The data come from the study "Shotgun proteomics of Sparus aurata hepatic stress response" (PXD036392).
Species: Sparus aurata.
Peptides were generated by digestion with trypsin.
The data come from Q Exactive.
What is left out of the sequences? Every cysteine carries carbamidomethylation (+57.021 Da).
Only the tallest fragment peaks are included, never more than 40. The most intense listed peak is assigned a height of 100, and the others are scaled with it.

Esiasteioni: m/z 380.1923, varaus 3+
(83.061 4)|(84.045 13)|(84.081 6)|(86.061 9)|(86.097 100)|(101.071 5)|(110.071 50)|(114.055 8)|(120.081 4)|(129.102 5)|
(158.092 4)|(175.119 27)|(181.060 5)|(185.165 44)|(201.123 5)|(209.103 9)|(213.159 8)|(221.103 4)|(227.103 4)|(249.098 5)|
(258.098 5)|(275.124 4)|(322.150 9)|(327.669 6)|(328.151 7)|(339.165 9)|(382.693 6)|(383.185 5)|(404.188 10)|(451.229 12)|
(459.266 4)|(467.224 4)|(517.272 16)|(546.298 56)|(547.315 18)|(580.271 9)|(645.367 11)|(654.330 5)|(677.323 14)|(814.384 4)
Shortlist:
1. QDLQHLNDR [98%]
Chemical formula: C46H75N17O17; Calculated mass: 1137.5527 Da; Precursor error: +2.1 ppm; Bond coverage: 4 of 8; Protein's organism: Sparus aurata; Neutral mass: 1137.555 Da
Interpreted peaks:
- y1 +R, 175.119
- y3 +ND, 404.188
- y4 +L, 517.272
- y5 +H, 654.330
- y5^2, 327.669
- y1-NH3, 158.092
- y6-H2O^2, 382.693
- y6-NH3^2, 383.185
- b3-H2O, 339.165
- b4-H2O, 467.224
- a1, 101.071
- Imm-Q-NH3, 84.045
- Imm-L/I, 86.097
- Imm-H, 110.071